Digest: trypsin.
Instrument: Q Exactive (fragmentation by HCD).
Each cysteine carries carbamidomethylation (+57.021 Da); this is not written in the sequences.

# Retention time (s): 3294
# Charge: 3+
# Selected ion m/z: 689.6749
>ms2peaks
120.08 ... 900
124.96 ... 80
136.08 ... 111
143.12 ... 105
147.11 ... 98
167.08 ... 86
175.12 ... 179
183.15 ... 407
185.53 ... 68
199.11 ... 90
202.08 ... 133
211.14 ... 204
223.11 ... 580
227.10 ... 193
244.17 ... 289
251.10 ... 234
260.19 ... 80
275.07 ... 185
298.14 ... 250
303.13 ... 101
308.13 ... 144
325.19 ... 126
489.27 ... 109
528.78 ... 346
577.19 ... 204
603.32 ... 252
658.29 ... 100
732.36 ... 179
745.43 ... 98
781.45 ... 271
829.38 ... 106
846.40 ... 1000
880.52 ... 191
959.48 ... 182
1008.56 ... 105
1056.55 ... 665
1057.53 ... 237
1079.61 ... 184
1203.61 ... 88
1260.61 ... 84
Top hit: SYGIDGTLGFPINENNSLR [99%]
Mods: none; Calculated monoisotopic mass: 2066.0069 Da; Mass error: -1.9 ppm; Explained intensity: 67%; Bond coverage: 11 of 18; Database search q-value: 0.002
Peak identities:
mz,ion
846.40,y7
120.08,imm. F
1056.55,y9
223.11,a2
183.15,int(PI-CO)
528.78,y9^2+
603.32,y5
251.10,b2
211.14,int(PI)
959.48,y8
732.36,y6
175.12,y1
308.13,b3
202.08,int(NS)
325.19,int(PIN)
136.08,imm. Y
489.27,y4
829.38,y7-NH3
1203.61,y10
1260.61,y11